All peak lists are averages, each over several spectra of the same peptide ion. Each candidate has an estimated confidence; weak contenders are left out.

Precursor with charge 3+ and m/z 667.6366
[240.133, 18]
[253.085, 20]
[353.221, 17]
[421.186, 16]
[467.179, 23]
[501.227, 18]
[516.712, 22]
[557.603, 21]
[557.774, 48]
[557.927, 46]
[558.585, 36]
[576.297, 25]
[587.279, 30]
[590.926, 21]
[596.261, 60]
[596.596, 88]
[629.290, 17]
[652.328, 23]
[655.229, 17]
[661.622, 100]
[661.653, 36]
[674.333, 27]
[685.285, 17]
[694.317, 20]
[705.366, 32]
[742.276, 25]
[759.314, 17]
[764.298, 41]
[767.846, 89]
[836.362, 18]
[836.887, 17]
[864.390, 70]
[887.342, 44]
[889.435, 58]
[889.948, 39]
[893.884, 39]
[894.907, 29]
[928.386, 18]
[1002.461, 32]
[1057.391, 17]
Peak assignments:
- 576.297: y5
- 864.390: y7
- 501.227: y8^2
- 557.774: y9^2
- 694.317: y12^2
- 767.846: y13^2
- 836.362: y14^2
- 557.927: y14^3
- 893.884: y15^2
- 596.261: y15^3
- 629.290: y16^3
- 467.179: b4
- 685.285: b6
- 887.342: b8
- 759.314: y13-NH3^2
- 661.622: p-H2O^3
- 253.085: int N[Deamidated]H
- 596.596: y15^3 iso1
Likeliest peptide: DVN[Deamidated]HFASDIHC[Carbamidomethyl]QGMQLK, near certain
Mods: deamidation on N3 and carbamidomethylation on C11
Matched intensity: 56%
Cleavages seen: 10 of 16

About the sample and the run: Species: Zea mays. Fragmentation type: CID.